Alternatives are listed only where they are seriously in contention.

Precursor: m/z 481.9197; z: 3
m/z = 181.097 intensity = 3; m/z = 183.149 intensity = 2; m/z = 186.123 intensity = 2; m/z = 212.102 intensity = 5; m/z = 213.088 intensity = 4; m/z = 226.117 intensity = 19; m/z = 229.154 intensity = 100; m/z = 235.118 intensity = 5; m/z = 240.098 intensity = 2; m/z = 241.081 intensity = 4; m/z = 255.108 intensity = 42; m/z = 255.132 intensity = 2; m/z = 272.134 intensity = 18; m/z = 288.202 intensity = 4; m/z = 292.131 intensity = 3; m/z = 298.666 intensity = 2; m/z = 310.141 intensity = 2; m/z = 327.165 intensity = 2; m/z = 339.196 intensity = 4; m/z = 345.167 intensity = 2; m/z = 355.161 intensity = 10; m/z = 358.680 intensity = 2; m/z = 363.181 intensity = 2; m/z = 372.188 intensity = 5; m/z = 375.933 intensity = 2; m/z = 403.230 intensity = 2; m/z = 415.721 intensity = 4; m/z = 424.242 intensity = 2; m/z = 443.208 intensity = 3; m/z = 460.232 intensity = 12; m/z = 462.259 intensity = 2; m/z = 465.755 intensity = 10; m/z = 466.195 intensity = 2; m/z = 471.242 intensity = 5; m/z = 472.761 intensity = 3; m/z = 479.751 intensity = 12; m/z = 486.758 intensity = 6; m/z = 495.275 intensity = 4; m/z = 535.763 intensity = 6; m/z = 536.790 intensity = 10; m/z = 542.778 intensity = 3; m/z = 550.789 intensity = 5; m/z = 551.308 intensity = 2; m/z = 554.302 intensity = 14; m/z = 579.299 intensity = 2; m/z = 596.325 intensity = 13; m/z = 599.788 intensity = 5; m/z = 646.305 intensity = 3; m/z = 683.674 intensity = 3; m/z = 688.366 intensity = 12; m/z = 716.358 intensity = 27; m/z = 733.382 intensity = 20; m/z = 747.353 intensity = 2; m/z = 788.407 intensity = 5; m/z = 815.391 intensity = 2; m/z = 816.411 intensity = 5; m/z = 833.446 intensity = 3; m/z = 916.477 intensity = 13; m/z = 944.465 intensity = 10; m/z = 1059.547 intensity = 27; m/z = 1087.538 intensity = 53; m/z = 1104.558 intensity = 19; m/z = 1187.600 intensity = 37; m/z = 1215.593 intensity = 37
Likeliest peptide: DRPARHPQEQPL, confident
Molecular formula: C61H98N22O19
Monoisotopic mass: 1442.7379 Da
Matched intensity: 69%
Cleavages seen: 7 of 11
Protein's organism: Homo sapiens
Measured neutral mass: 1442.737 Da
Specificity: one end was not made by the enzyme
Order taken from the database: D1-R2, P3-R5, P11-L12
Fragment matches:
229.154	y2
272.134	b2
596.325	b5
298.666	b5^2
733.382	b6
415.721	b7^2
479.751	b8^2
1087.538	b9
1215.593	b10
255.108	b2-NH3
212.102	b4-NH3^2
579.299	b5-NH3
716.358	b6-NH3
358.680	b6-NH3^2
471.242	b8-NH3^2
535.763	b9-NH3^2
599.788	b10-NH3^2
1059.547	a9
1187.600	a10
226.117	int. PQ
235.118	int. HP
355.161	int. PQE
462.259	int. PARH

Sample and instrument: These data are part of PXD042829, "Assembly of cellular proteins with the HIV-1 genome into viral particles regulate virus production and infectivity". Taxon: Homo sapiens. Sample conditions: strain: SupT1; material: virion RNA interactome capture eluate (oligo(dT) capture of purified viral particles). Digest: trypsin. MS used: Q Exactive. Fragment m/z values are singly charged equivalents where a charge could be assigned, and as recorded otherwise.